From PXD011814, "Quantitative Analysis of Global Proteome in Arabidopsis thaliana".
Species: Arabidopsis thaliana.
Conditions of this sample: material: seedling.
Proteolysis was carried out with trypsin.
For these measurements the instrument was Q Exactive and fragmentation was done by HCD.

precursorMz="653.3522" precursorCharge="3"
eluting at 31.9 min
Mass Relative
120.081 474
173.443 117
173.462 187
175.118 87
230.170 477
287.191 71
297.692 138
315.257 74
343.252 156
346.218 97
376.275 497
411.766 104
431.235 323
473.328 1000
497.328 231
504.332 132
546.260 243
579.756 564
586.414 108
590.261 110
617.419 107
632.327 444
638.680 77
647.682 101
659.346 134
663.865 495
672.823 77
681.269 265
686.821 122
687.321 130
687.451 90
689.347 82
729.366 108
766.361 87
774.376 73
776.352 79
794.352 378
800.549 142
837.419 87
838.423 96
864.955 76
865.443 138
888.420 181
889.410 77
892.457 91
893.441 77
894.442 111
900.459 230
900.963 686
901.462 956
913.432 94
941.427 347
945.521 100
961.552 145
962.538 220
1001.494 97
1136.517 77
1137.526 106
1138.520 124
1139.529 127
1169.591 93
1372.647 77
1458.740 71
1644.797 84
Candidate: (+229.16)-GVMDGFGGADLTIPK(+229.16) and a sodium ion in place of a proton (+21.982 Da), position not fixed by the fragments - 90%
Peak assignments:
y2: 473.328
y1: 376.275
y11(2+): 663.865
whole tag: 230.170
Imm-F: 120.081
b4: 632.327
y5: 800.549
a7: 865.443
y3: 586.414
precursor-NH3(3+): 647.682
b5: 689.347
b12: 1372.647
b7: 893.441
b1: 287.191